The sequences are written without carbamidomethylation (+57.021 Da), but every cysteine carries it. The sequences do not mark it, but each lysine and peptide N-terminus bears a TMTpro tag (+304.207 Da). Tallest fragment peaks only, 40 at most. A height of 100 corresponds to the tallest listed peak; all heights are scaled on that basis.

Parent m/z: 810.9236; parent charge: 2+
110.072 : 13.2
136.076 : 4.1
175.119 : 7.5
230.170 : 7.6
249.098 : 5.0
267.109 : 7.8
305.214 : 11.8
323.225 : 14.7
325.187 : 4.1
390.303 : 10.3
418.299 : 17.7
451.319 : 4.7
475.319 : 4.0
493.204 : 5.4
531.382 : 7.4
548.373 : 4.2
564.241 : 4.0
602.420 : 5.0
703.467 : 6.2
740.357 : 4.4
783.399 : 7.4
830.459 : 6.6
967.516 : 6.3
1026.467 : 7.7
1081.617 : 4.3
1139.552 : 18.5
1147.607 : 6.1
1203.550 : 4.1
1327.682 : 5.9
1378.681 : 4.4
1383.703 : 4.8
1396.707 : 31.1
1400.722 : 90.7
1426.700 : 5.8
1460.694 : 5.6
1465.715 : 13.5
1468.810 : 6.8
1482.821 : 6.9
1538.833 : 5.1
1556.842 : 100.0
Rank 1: ILATYQSMM[Oxidation]SR
Certainty: tentative
Competing matches: ILATYQSM[Oxidation]MSR (doubtful)
The doubt is over which residue is modified.
Source protein: Collagen alpha-1(XVIII) chain (COL18A1, A0A9F2WEF8); Organism: Python bivittatus; Neutral mass: 1619.833 Da
Peak labels under the best match:
136.076	imm Y
175.119	y(1)
305.214	intact tag
390.303	a(1)
418.299	b(1)
531.382	b(2)
602.420	b(3)
703.467	b(4)
1026.467	y(9)-CH4SO
1081.617	b(7)
1139.552	y(10)-CH4SO
1203.550	y(10)

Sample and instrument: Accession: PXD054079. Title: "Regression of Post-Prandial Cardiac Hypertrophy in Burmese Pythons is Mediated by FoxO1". Species of origin: Python bivittatus. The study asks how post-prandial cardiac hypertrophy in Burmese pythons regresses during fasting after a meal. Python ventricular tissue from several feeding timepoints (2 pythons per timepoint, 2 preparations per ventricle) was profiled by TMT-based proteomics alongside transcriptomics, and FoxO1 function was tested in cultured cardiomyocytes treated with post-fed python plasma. Conditions of this sample: material: heart ventricle tissue; mixed: pooled feeding timepoints (TMT multiplex). Proteolysis was carried out with trypsin. Instrument of acquisition: Q Exactive HF-X. Fragment m/z values are singly charged equivalents where a charge could be assigned, and as recorded otherwise.